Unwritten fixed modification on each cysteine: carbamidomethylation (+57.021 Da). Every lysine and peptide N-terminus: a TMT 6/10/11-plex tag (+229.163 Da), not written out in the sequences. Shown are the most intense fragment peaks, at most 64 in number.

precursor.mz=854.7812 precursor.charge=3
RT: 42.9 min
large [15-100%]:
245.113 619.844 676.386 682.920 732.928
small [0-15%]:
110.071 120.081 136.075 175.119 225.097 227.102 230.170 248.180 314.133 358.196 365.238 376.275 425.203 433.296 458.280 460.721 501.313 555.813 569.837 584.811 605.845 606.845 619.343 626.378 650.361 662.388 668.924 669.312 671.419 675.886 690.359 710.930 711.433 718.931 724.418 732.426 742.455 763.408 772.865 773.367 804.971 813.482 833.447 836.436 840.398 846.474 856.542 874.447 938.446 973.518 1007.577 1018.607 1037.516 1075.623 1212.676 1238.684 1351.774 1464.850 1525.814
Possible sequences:
1. YM(+15.99)EPTAVPESHGYLAGIVNLR (prob. 99%)
Modifications: oxidation on M2 | Theoretical neutral mass: 2561.3151 Da | Error: +2.6 ppm | Bonds covered: 11 of 20 | Species: Oceanidesulfovibrio marinus
Annotated peaks: y1 at 175.119, y4 at 501.313, y6 at 671.419, y7 at 742.455, y9 at 1018.607, y10 at 1075.623, y11 at 1212.676, y11++ at 606.845, y12++ at 650.361, y14 at 1525.814, y14++ at 763.408, b3 at 669.312, b6 at 938.446, b7 at 1037.516, b12++ at 772.865, b6-CH4SO at 874.447, b7-CH4SO at 973.518, a1 at 365.238, precursor-CH4SO+++ at 833.447, imm. H at 110.071, imm. Y at 136.075, tag ion at 230.170, b12++ M+1 at 773.367

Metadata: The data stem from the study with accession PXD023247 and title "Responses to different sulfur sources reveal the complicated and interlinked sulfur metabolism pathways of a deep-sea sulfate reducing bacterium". This one is from Oceanidesulfovibrio marinus. Sample conditions: run type: fraction series; strain: CS1; material: cells. Proteolysis was carried out with trypsin. Instrument: Q Exactive Plus; fragmentation: HCD.